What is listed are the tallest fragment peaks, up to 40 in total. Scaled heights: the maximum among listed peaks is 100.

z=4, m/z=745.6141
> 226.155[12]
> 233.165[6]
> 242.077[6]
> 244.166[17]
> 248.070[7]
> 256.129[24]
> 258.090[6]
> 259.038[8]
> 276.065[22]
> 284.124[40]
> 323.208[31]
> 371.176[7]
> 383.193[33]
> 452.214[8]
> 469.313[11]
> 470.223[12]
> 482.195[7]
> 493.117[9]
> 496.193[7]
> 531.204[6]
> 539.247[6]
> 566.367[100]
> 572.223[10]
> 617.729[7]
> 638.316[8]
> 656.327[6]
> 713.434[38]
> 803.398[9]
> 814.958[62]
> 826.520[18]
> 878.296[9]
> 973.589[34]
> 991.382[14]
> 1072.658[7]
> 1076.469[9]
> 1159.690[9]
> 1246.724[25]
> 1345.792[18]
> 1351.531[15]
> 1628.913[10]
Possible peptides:
- DC[+57.0215]GC[+57.0215]KPC[+57.0215]IC[+57.0215]TVPE[+57.0215]VSSVFIFPPKPK: 0.75
Ion assignments:
226.16,y2-H2O
244.17,y2
248.07,a2
256.13,internal PE[+57.0215]-CO
258.09,internal PC[+57.0215]
276.07,b2
284.12,internal PE[+57.0215]
323.21,internal PPK
371.18,internal PC[+57.0215]I
383.19,internal VPE[+57.0215]
469.31,y4
470.22,internal PE[+57.0215]VS
493.12,b4
496.19,b8²⁺
531.20,internal PC[+57.0215]IC[+57.0215]
566.37,y5
617.73,b10-H2O²⁺
656.33,internal PE[+57.0215]VSSV
713.43,y6
814.96,y14²⁺
826.52,y7
878.30,b7
973.59,y8
991.38,b8
1072.66,y9
1159.69,y10
1246.72,y11
1345.79,y12
1351.53,b11
1628.91,y14

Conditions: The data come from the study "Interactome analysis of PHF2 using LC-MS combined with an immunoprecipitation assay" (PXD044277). The sample derives from Homo sapiens. Digestion of the proteins employed trypsin. These are HCD spectra acquired on Q Exactive.